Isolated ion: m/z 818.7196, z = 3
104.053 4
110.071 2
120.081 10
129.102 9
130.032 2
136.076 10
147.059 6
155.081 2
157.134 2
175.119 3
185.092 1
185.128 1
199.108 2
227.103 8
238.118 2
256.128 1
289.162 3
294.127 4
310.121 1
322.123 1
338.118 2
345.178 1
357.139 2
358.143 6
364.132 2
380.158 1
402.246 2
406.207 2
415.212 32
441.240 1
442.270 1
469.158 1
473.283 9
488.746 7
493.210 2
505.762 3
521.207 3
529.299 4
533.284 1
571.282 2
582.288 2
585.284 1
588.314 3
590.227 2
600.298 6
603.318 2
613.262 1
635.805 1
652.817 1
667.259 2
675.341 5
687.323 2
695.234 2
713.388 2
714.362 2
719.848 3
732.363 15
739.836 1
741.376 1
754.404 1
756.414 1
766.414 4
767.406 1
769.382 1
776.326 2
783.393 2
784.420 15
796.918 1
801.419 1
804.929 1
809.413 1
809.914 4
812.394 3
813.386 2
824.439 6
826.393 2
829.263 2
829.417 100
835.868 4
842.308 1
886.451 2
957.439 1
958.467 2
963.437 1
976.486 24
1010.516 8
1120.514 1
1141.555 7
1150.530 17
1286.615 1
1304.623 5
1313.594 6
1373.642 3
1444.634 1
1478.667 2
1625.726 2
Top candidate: ALKESPSAPEMYC(+71.04)FPGSDAINR (fairly confident)
Calculated monoisotopic mass: 2453.1355 Da
Precursor mass error: +0.6 ppm
Explained intensity: 81%
Backbone bonds with an ion: 18 of 21
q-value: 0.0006
Order not fixed by the main ion series: A1-L2, K3-E4, P6-S7
Ion assignments: 104.053 is imm. M; 120.081 is imm. F; 136.076 is imm. Y; 155.081 is internal PG; 157.134 is a2; 175.119 is y1; 185.092 is internal SP; 185.128 is b2; 199.108 is internal PE-28; 227.103 is internal PE; 238.118 is internal PSA-18; 256.128 is internal PSA; 289.162 is y2; 294.127 is internal C(+71.04)F-28; 310.121 is internal YC(+71.04)-28; 322.123 is internal C(+71.04)F; 338.118 is internal YC(+71.04); 345.178 is internal KES; 357.139 is internal PGSD; 358.143 is internal PEM; 402.246 is y3; 406.207 is y8-18^2; 415.212 is y8^2; 441.240 is b9^2; 442.270 is b4; 469.158 is internal MYC(+71.04); 473.283 is y4; 488.746 is y9^2; 505.762 is b10^2; 521.207 is internal PEMY; 529.299 is b5; 571.282 is b11^2; 588.314 is y5; 613.262 is internal PSAPEM; 652.817 is b12^2; 675.341 is y6; 713.388 is b7; 732.363 is y7; 739.836 is b13^2; 766.414 is b8-18; 784.420 is b8; 812.394 is y8-17; 829.417 is y8; 835.868 is y14^2; 958.467 is y9-18; 963.437 is y17^2; 976.486 is y9; 1010.516 is b10; 1141.555 is b11; 1150.530 is y10; 1286.615 is b12-18; 1304.623 is b12; 1313.594 is y11; 1444.634 is y12; 1478.667 is b13; 1625.726 is b14

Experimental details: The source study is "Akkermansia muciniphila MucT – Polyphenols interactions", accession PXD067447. organism=Akkermansia muciniphila ATCC BAA-835. Sample conditions: strain: MucT (ATCC BAA-835); material: cells; medium: basal medium; treatment: vehicle control; time: 12 h. Digestion: trypsin. Note that the data were acquired on Orbitrap Exploris 480 with HCD fragmentation.